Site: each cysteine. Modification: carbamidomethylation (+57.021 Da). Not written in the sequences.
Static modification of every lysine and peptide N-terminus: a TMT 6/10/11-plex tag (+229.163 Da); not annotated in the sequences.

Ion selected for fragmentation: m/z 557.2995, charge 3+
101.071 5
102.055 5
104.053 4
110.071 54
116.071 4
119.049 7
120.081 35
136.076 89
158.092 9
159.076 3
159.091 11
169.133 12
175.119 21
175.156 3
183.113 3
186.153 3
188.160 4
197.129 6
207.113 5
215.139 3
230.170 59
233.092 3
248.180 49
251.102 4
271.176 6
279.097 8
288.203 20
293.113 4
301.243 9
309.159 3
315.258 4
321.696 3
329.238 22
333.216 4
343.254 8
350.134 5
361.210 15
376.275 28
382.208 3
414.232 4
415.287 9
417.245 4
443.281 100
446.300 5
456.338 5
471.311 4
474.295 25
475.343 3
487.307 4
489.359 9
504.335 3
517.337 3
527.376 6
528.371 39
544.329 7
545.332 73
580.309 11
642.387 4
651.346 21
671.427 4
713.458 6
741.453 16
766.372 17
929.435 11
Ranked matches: {"MLAPVYDAYELR": "99%"}
Mods: only the fixed ones
Elemental formula: C74[13C]4H121N16[15N]O21S
Precursor mass error: +1.1 ppm
Matched intensity: 46%
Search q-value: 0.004
Protein: Annexin (ANXA4, A0A669E4L1)
Neutral mass: 1668.877 Da
Peaks accounted for: 136.076 is imm(Y), 545.332 is b3, 230.170 is whole tag, 474.295 is b2, 651.346 is y5, 175.119 is y1, 288.203 is y2, 766.372 is y6, 741.453 is b5, 361.210 is b1, 929.435 is y7, 580.309 is y4, 158.092 is y1-NH3, 271.176 is y2-NH3, 713.458 is a5, 446.300 is a2, 102.055 is imm(E), 350.134 is internal-YDA, 417.245 is y3, 642.387 is b4, 104.053 is imm(M), 333.216 is a1, 517.337 is a3

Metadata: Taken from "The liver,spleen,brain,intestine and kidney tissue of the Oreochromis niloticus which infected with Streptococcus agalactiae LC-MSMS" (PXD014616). Sample organism: Oreochromis niloticus niloticus. Protease for the digest: trypsin. Fragmentation by HCD; spectra measured on Q Exactive.